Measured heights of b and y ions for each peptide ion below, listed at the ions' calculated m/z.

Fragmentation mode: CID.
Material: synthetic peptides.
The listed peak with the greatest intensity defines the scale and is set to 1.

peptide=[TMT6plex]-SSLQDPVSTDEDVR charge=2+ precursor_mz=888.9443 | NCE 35
[274.187, 0.16] [y2]
[317.202, 0.01] [b1]
[389.214, 0.01] [y3]
[404.234, 0.02] [b2]
[517.318, 0.04] [b3]
[518.257, 0.09] [y4]
[633.284, 0.01] [y5]
[645.377, 0.07] [b4]
[734.332, 0.02] [y6]
[760.404, 1.00] [b5]
[821.364, 0.03] [y7]
[857.457, 0.01] [b6]
[956.525, 0.06] [b7]
[1017.485, 0.84] [y9]
[1043.557, 0.01] [b8]
[1132.512, 0.05] [y10]
[1259.632, 0.13] [b10]
[1260.570, 0.06] [y11]
[1373.654, 0.01] [y12]
[1388.674, 0.02] [b11]
[1460.686, 0.02] [y13]
[1503.701, 0.31] [b12]
[1602.770, 0.02] [b13]

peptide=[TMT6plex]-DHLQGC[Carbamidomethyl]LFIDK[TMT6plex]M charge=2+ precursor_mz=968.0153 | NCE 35
[345.197, 0.83] [b1]
[482.256, 0.27] [b2]
[507.316, 1.00] [y2]
[527.271, 0.45] [b7²⁺]
[578.309, 0.02] [y7²⁺]
[595.340, 0.27] [b3]
[600.805, 0.01] [b8²⁺]
[622.343, 0.19] [y3]
[657.347, 0.06] [b9²⁺]
[670.849, 0.01] [y9²⁺]
[714.861, 0.02] [b10²⁺]
[723.399, 0.34] [b4]
[727.391, 0.23] [y10²⁺]
[735.427, 0.19] [y4]
[780.420, 0.13] [b5]
[795.920, 0.13] [y11²⁺]
[882.496, 0.32] [y5]
[893.490, 0.39] [b11²⁺]
[940.451, 0.22] [b6]
[995.580, 0.14] [y6]
[1053.535, 0.18] [b7]
[1155.610, 0.12] [y7]
[1200.603, 0.22] [b8]
[1212.632, 0.58] [y8]
[1313.687, 0.17] [b9]
[1340.690, 0.27] [y9]
[1428.714, 0.81] [b10]
[1453.774, 0.15] [y10]
[1590.833, 0.29] [y11]

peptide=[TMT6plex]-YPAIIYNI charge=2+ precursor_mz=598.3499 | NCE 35
[246.145, 0.12] [y2]
[393.234, 0.11] [b1]
[409.208, 0.23] [y3]
[490.286, 0.04] [b2]
[522.292, 0.11] [y4]
[561.323, 0.24] [b3]
[635.376, 0.02] [y5]
[674.407, 0.38] [b4]
[787.492, 1.00] [b5]
[803.466, 0.04] [y7]
[950.555, 0.35] [b6]
[1064.598, 0.05] [b7]

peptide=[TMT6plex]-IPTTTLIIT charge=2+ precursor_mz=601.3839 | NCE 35
[233.150, 0.25] [y2]
[541.355, 0.50] [b3]
[856.534, 0.33] [b6]
[969.618, 1.00] [b7]

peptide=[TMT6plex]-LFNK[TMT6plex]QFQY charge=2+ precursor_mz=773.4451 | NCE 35
[343.254, 0.14] [b1]
[481.315, 0.09] [b4²⁺]
[490.323, 0.09] [b2]
[545.345, 0.34] [b5²⁺]
[585.267, 0.01] [y4]
[602.322, 0.02] [y7²⁺]
[604.366, 0.22] [b3]
[618.879, 0.45] [b6²⁺]
[682.908, 1.00] [b7²⁺]
[942.525, 0.07] [y5]
[961.624, 0.05] [b4]
[1056.568, 0.12] [y6]
[1089.682, 0.06] [b5]
[1203.636, 0.27] [y7]
[1236.750, 0.04] [b6]

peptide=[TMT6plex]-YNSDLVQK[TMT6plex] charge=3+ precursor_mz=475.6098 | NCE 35
[252.671, 0.13] [y2²⁺]
[302.205, 0.17] [y3²⁺]
[358.747, 0.04] [y4²⁺]
[376.276, 0.53] [y1]
[416.260, 0.03] [y5²⁺]
[459.777, 0.05] [y6²⁺]
[504.334, 1.00] [y2]
[507.276, 0.04] [b2]
[516.798, 0.12] [y7²⁺]
[603.403, 0.13] [y3]
[709.335, 0.05] [b4]
[822.419, 0.09] [b5]
[921.488, 0.05] [b6]